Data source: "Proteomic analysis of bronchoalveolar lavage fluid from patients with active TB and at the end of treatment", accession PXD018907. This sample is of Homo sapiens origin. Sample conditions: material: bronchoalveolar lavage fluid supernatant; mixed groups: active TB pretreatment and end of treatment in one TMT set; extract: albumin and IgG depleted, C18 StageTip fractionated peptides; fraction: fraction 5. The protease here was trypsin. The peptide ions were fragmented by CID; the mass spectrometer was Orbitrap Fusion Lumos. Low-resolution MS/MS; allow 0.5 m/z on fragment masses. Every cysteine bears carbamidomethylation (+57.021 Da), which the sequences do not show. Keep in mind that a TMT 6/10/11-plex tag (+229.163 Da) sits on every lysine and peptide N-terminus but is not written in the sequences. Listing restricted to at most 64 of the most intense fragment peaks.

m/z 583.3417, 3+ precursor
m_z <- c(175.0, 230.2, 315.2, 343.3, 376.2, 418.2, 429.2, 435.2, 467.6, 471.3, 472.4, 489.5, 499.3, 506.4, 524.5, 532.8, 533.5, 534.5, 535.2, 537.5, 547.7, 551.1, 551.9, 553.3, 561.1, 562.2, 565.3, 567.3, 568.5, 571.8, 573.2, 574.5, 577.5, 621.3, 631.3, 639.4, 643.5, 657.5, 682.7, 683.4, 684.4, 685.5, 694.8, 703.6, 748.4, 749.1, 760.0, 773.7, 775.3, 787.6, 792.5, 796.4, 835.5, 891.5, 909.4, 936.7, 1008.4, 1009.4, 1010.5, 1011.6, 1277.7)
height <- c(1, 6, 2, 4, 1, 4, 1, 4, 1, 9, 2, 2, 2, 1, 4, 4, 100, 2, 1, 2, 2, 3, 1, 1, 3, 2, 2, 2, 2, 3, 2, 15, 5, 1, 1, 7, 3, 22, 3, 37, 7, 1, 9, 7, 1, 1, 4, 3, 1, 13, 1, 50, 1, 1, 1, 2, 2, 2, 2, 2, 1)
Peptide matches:
1) IQPDSSVKPYR (0.99)
Molecular formula: C73[13C]8H132N18[15N]2O22; Mass error: -0.1 ppm; Cleavages seen: 5 of 10; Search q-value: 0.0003; Protein's organism: Homo sapiens; Peptide ends: one end was not made by the enzyme; Order not fixed by the main ion series: P3-D4, S5-K8, P9-Y10
Assigned peaks: 315.2 (a1), 343.3 (b1), 418.2 (y3-NH3), 435.2 (y3), 471.3 (b2), 472.4 (b2 13C), 524.5 (y7-H2O^2), 533.5 (y7^2), 577.5 (parent-H2O^3), 639.4 (y9^2), 657.5 (b8^2), 683.4 (b4), 684.4 (b4 13C), 694.8 (y10-NH3^2 or y10-H2O^2), 703.6 (y10^2), 787.6 (b10^2)